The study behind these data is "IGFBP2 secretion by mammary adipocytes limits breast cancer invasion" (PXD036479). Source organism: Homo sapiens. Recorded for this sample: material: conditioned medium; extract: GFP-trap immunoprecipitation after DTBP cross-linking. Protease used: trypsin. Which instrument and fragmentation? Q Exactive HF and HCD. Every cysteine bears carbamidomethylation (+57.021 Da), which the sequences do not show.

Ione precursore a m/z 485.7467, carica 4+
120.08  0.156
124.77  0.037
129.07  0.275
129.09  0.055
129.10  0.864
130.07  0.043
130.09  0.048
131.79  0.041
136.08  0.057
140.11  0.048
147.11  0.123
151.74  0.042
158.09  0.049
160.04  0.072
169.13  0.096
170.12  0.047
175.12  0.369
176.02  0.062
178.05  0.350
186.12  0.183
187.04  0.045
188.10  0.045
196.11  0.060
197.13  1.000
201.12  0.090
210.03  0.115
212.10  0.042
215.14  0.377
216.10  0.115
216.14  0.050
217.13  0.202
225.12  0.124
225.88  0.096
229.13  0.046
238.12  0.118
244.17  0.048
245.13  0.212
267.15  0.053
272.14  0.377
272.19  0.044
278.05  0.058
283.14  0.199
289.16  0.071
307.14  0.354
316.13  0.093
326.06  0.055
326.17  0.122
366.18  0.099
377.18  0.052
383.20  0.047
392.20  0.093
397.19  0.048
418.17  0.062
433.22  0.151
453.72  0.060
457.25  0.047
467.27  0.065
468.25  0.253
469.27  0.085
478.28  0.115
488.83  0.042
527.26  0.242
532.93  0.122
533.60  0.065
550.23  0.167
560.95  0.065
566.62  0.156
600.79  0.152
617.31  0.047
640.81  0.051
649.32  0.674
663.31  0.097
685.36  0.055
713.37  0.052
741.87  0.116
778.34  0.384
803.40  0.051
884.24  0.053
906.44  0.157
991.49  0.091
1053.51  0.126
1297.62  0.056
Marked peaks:
mz,ion
129.10,y1-H2O
649.32,y10(2+)
778.34,y6
215.14,a2
307.14,y2
527.26,y8(2+)
550.23,y4
906.44,y7
120.08,Imm-F
566.62,y14(3+)
600.79,y9(2+)
433.22,y10(3+)
1053.51,y8
225.12,b2-H2O
147.11,y1
532.93,y13(3+)
326.17,b3-H2O
741.87,y12(2+)
663.31,y5
392.20,int. PFF
418.17,y3-H2O
453.72,y7(2+)
1297.62,y10
713.37,y11(2+)
640.81,y10-NH3(2+)
130.09,y1-NH3
What it could be:
#1 EITNGKPFFKDINECK (99%)
Chemical formula: C86H134N22O27S
Mass error: +3.5 ppm
Share of listed intensity explained: 44%
Bonds covered: 13 of 15
Protein match: Fibrillin-1 (FBN1, P35555)
Measured neutral mass: 1938.958 Da
Residues the ladder does not order: E1-I2, N13-E14